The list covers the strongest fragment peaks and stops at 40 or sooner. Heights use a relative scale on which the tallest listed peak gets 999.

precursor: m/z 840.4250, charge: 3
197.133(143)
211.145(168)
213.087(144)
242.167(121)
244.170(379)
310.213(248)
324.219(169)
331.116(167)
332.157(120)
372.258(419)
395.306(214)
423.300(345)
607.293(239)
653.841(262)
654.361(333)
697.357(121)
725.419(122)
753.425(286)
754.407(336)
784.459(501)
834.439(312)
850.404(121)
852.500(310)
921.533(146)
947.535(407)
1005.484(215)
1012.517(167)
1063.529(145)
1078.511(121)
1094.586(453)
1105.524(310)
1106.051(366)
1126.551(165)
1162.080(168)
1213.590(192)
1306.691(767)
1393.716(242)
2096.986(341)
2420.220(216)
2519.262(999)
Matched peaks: y2 = 244.170; y3 = 372.258; y7 = 784.459; y8 = 947.535; y9 = 1094.586; y11 = 1306.691; y11++ = 653.841; y12 = 1393.716; y12++ = 697.357; y17++ = 1005.484; y18 = 2096.986; y19++ = 1105.524; y20++ = 1162.080; y21 = 2420.220; b3 = 310.213; b4 = 423.300; b7 = 753.425; b9 = 1012.517; b10 = 1126.551; b11 = 1213.590; a4 = 395.306; a7 = 725.419; precursor = 2519.262; int(PI) = 211.145; int(PD) = 213.087
What it could be:
1) VPIISNEVC(+57.02)NSPDFYGNQIKPK (almost certain)
PTMs: carbamidomethylation on C9; Molecular formula: C112H175N29O35S; Precursor mass error: +0.2 ppm

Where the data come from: Proteolysis was carried out with trypsin.